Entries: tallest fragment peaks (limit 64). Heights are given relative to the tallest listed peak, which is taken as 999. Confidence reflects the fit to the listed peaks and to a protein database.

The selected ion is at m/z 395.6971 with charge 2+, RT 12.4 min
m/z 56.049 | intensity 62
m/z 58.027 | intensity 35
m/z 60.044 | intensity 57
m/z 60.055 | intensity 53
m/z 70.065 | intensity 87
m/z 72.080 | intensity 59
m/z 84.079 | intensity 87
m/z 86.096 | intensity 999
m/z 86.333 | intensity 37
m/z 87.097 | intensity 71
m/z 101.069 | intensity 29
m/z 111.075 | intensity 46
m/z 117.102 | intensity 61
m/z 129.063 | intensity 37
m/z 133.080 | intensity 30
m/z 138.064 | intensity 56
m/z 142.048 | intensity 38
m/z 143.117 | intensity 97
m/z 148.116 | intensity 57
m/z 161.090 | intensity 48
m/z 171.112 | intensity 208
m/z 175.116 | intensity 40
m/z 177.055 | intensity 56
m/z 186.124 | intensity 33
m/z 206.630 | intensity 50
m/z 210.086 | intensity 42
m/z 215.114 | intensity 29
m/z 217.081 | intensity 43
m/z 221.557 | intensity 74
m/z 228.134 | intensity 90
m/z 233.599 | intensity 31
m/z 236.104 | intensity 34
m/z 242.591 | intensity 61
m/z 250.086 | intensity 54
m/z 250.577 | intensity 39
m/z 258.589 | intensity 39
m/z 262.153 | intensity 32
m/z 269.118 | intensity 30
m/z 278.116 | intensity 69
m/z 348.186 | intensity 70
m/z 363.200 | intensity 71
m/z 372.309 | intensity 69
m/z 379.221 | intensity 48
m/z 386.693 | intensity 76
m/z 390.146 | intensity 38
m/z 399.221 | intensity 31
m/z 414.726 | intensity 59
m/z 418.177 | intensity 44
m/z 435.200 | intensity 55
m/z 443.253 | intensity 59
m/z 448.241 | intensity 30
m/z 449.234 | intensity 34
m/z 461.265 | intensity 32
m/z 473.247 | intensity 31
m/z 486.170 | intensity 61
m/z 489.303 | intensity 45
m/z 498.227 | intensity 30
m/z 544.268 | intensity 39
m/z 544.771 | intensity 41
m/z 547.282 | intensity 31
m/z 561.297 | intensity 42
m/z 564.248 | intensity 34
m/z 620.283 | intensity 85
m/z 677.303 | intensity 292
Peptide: LGGAGMER 0.90
Modifications: none
Calculated mass: 789.3803 Da
Error: -0.9 ppm
Backbone bonds with an ion: 5 of 7
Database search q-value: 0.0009
Protein: Heterogeneous nuclear ribonucleoprotein M (HNRNPM, P52272)
Position in protein: 411-418
Observed mass: 789.380 Da
Stretches of unproven order: A4-G5, M6-E7
Peaks accounted for: [(86.096, "imm(L/I)"), (677.303, "y7"), (171.112, "b2"), (143.117, "a2"), (228.134, "b3"), (620.283, "y6"), (386.693, "precursor-H2O²⁺"), (435.200, "y3"), (418.177, "y3-NH3"), (175.116, "y1")]

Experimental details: Source species: Homo sapiens. Experimental condition: material: kidney explant tissue (formalin-fixed paraffin-embedded); clinical group: diabetic kidney disease. Digest: trypsin. Instrument: 6550 iFunnel Q-TOF LC/MS (fragmentation by CID).